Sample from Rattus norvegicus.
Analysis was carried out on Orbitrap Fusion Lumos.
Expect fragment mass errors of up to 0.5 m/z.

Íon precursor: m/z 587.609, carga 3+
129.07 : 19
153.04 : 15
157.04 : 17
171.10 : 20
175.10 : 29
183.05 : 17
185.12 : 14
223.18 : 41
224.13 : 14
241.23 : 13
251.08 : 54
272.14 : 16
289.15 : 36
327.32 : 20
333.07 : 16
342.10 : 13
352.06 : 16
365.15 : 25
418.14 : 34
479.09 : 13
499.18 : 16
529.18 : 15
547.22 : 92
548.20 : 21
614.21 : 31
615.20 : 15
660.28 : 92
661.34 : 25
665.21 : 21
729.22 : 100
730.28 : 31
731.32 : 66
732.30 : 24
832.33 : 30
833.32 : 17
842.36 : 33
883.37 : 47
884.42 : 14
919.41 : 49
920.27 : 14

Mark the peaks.
m/z 175.10: y1
m/z 289.15: y2
m/z 418.14: y3
m/z 547.22: y4
m/z 660.28: y5
m/z 731.32: y6
m/z 832.33: y7
m/z 919.41: y8
m/z 251.08: b2
m/z 352.06: b3
m/z 499.18: b4
m/z 614.21: b5
m/z 729.22: b6
m/z 365.15: b6^2
m/z 842.36: b7
m/z 157.04: y1-H2O
m/z 272.14: y2-NH3
m/z 529.18: y4-H2O
m/z 223.18: a2
m/z 548.20: y4 13C
m/z 615.20: b5 13C
m/z 661.34: y5 13C
m/z 730.28: b6 13C
m/z 732.30: y6 13C
m/z 833.32: y7 13C
m/z 920.27: y8 13C

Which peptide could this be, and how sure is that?
HITM[Oxidation]DDLSTALEENR (0.99)